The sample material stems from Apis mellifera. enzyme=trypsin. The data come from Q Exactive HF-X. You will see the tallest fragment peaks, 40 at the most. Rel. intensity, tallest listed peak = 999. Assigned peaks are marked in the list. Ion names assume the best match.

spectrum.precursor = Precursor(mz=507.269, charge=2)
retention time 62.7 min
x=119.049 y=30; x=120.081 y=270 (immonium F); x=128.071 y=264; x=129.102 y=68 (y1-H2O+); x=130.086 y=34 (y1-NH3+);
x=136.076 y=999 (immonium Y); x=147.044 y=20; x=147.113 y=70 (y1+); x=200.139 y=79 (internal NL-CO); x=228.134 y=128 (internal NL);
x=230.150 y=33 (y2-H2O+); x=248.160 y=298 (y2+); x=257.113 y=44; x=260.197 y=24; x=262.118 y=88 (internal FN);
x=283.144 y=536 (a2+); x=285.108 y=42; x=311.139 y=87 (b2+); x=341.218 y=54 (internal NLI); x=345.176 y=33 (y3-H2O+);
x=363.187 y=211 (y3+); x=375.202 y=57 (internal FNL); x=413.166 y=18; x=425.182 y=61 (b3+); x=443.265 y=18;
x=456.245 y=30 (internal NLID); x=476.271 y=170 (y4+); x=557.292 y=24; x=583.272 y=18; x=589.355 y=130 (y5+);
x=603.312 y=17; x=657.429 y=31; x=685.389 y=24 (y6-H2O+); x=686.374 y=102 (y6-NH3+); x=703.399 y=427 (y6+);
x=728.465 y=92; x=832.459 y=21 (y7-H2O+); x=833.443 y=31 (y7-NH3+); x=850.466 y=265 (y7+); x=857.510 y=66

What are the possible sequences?
YFNLIDTK [99%]

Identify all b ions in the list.
b2 and b3.